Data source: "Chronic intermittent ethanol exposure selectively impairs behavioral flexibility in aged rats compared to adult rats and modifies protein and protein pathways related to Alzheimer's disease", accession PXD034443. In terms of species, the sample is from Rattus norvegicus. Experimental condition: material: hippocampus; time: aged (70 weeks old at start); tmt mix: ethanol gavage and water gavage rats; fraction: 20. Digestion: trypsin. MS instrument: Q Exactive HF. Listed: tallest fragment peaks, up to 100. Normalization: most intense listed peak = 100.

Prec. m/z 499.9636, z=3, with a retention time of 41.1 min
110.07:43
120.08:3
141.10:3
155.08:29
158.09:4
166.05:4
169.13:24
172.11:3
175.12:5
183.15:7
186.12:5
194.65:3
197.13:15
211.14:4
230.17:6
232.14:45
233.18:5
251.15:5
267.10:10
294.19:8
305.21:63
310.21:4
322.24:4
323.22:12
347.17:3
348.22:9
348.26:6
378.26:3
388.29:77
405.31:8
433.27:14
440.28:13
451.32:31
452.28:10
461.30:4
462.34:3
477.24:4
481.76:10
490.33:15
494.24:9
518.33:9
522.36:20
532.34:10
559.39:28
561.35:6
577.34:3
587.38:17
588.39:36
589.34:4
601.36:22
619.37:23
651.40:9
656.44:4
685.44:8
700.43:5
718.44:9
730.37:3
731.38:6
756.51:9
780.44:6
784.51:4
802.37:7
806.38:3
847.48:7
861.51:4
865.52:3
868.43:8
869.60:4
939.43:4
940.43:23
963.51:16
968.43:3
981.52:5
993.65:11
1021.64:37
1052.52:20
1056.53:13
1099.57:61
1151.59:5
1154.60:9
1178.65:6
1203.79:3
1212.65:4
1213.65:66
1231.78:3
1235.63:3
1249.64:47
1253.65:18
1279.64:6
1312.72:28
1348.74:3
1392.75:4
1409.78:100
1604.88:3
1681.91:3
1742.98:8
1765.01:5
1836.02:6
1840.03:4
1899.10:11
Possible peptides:
  [+304.2071]-QVSVEEAK[+304.2071] (90%)
Modifications: a TMTpro tag on the N-terminus and a TMTpro tag on K8; Formula: C53[13C]14H114N12[15N]4O21; Calculated monoisotopic mass: 1496.8696 Da; Mass error: -0.4 ppm; Cleavages seen: 7 of 7; Protein: Ras-related protein Ral-A (Rala, P63322); Location: 136-143; Protein's organism: Rattus norvegicus; Precursor neutral mass: 1496.869 Da; Residues whose order the peaks leave open: none
Fragment matches: 305.21 = intact tag; 433.27 = b1; 451.32 = y1; 522.36 = y2; 532.34 = b2; 601.36 = b3-H2O; 619.37 = b3; 651.40 = y3; 700.43 = b4-H2O; 718.44 = b4; 780.44 = y4; 847.48 = b5